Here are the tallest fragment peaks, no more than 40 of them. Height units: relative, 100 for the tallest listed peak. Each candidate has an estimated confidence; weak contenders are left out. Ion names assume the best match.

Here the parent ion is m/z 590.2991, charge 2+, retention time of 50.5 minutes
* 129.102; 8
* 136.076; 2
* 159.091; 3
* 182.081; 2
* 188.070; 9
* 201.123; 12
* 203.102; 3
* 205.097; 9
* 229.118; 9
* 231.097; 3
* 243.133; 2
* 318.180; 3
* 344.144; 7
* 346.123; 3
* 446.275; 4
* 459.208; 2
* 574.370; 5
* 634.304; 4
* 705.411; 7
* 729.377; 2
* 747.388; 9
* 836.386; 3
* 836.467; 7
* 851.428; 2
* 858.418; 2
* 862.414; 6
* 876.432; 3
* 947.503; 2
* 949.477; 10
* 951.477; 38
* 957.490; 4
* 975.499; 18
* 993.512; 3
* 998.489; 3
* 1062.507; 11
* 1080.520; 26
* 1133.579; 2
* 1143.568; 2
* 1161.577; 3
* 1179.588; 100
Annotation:
| m/z | ion |
|---|---|
| 1179.59 | precursor |
| 951.48 | y7 |
| 1080.52 | y8 |
| 975.50 | b8 |
| 201.12 | a2 |
| 1062.51 | y8-H2O |
| 229.12 | b2 |
| 205.10 | y1 |
| 344.14 | b3 |
| 705.41 | y5 |
| 862.41 | b7 |
| 574.37 | y4 |
| 446.28 | y3 |
| 957.49 | b8-H2O |
| 318.18 | y2 |
| 159.09 | W immonium |
| 947.50 | a8 |
Likeliest peptide: VEDMMKKLW (near certain)
Theoretical neutral mass: 1178.5828 Da | Precursor mass error: +0.7 ppm | Cleavages seen: 8 of 8 | Source protein: Elongation factor 2 (EEF2, P13639)

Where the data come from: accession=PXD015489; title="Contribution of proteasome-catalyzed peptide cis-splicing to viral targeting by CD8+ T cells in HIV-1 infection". The sample was taken from Homo sapiens. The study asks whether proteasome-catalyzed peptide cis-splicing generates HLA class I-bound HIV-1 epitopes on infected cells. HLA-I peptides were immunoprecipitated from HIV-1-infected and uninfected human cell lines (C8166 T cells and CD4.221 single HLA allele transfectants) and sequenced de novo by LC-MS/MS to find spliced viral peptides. The sample: strain: C8166; material: T cell line cells; treatment: uninfected; extract: HLA class I-bound peptides (W6/32 immunoprecipitation). Sample preparation did not include digestion with a protease. Source instrument: Orbitrap Fusion Lumos.